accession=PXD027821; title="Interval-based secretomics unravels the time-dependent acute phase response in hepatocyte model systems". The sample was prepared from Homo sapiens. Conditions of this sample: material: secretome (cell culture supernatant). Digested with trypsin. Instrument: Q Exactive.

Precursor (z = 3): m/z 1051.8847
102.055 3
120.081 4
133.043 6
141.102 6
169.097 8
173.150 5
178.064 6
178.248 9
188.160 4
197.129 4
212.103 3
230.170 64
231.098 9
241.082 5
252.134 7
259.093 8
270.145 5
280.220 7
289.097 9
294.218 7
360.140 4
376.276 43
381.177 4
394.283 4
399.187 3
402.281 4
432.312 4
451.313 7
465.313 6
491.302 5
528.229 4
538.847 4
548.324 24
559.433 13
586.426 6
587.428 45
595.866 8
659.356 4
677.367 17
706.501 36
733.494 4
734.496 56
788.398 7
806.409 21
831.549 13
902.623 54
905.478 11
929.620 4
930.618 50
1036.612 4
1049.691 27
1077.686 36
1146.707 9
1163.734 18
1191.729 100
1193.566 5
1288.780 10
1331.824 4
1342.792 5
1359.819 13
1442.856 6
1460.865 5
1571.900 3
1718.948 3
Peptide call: [+229.1629]-K[+229.1629]FPVFNPATEEELC[+57.0215]QVEEGDK[+229.1629]
Match probability: 99%
Runners-up: -
Chemical formula: C132[13C]12H224N29[15N]3O44S
Calculated mass: 3152.6309 Da
Error: +0.4 ppm
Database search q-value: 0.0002
Source protein: Aldehyde dehydrogenase 1A1 (ALDH1A1, P00352)
Organism: Homo sapiens
Fragment annotation: 102.06 (imm. E), 120.08 (imm. F), 133.04 (imm. C(cam)), 141.10 (internal-PA-CO), 169.10 (internal-PA), 197.13 (internal-PV), 212.10 (internal-NP), 230.17 (intact tag), 231.10 (internal-TE), 241.08 (internal-EE-H2O), 252.13 (internal-PAT-H2O), 259.09 (internal-EE), 270.15 (internal-PAT), 289.10 (internal-C[+57.0215]Q), 294.22 (b1++), 360.14 (internal-TEE), 376.28 (y1), 399.19 (internal-PATE), 491.30 (y2), 528.23 (internal-PATEE), 548.32 (y3), 559.43 (a1), 587.43 (b1), 659.36 (y4-H2O), 677.37 (y4), 706.50 (a2), 734.50 (b2), 788.40 (y5-H2O), 806.41 (y5), 831.55 (b3), 902.62 (a4), 905.48 (y6), 930.62 (b4), 1049.69 (a5), 1077.69 (b5), 1163.73 (a6), 1191.73 (b6), 1193.57 (y8), 1288.78 (b7), 1331.82 (a8), 1342.79 (b8-NH3), 1359.82 (b8), 1442.86 (b9-H2O), 1460.87 (b9), 1571.90 (b10-H2O), 1718.95 (b11)